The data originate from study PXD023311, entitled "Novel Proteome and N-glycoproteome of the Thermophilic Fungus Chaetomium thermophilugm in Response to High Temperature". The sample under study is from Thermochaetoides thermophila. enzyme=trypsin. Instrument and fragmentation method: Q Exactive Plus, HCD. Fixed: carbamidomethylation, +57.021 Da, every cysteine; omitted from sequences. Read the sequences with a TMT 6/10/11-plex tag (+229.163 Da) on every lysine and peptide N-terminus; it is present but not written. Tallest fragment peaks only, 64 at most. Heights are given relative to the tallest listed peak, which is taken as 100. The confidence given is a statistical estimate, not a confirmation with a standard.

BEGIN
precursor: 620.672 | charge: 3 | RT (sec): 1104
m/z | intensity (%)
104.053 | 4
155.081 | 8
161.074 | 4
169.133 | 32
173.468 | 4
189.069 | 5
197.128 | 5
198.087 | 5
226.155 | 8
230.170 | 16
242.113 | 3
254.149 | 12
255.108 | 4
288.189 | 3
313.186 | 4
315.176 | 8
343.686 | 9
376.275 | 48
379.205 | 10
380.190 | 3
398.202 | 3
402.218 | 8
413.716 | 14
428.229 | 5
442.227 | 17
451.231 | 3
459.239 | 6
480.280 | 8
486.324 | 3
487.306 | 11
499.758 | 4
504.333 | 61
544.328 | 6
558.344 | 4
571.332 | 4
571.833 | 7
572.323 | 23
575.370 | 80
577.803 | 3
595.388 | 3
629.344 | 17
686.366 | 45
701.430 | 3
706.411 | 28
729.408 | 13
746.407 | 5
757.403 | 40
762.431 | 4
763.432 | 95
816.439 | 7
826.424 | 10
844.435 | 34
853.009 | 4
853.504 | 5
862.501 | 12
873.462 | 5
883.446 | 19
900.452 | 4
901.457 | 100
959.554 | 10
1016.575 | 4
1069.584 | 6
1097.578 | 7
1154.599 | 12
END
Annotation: 104.053 imm. M; 155.081 internal GP; 161.074 internal GM-CO; 169.133 internal PV-CO; 189.069 internal GM; 197.128 internal PV; 230.170 tag ion; 242.113 internal SGP; 254.149 internal GPV; 288.189 y3++; 376.275 y1; 402.218 b2; 459.239 b3; 480.280 y7++; 486.324 y2-H2O; 487.306 y2-NH3; 504.333 y2; 544.328 a4; 558.344 y3-NH3; 572.323 b4; 575.370 y3; 629.344 b5; 686.366 b6; 706.411 y4; 729.408 a7; 746.407 y5-NH3; 757.403 b7; 763.432 y5; 816.439 a8; 826.424 b8-H2O; 844.435 b8; 862.501 y6; 873.462 a9; 883.446 b9-H2O; 901.457 b9; 959.554 y7; 1016.575 y8; 1069.584 a11; 1097.578 b11; 1154.599 b12
Hits:
1) GDGLGGASGPVGMAQK	99%
Modifications: only the fixed ones
Molecular formula: C73[13C]8H136N20[15N]2O25S
Theoretical neutral mass: 1858.9977 Da
Matched intensity: 86%
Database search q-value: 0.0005
Protein: G-patch domain-containing protein (CTHT_0041140, G0SA63)
Residues: 1113-1128
Taxon: Chaetomium thermophilum
Measured neutral mass: 1858.994 Da
Residues whose order the peaks leave open: G1-D2